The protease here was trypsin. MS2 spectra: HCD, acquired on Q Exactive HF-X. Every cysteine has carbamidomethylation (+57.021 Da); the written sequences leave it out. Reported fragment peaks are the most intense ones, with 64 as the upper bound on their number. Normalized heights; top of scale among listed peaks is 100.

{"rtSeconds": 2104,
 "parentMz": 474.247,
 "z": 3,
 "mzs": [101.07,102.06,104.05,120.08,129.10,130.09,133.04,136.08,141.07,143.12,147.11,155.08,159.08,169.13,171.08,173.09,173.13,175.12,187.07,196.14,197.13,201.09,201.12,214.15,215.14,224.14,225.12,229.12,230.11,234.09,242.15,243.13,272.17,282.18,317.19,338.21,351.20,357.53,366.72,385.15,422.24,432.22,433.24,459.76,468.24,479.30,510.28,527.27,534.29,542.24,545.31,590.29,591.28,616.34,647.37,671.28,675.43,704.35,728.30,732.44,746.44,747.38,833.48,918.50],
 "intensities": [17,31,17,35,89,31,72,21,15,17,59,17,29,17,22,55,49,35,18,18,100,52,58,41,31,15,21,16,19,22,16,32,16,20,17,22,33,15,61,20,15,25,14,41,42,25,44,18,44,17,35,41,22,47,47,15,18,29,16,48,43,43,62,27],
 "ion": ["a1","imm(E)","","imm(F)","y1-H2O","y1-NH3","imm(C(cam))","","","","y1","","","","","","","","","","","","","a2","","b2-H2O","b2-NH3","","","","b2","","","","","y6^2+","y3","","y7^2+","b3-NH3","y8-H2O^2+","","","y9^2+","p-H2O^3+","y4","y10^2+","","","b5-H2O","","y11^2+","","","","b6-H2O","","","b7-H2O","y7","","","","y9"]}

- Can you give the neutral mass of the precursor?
  1419.719 Da, obtained as 3 × (m/z − 1.00728).

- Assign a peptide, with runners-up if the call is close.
  1. QLCTGEGPVKGFK	0.99
Probably mixed in: ISVLTGTQK (2+), giving 201.12 b2, 433.24 y4, 534.29 y5, 647.37 y6, 746.44 y7, 833.48 y8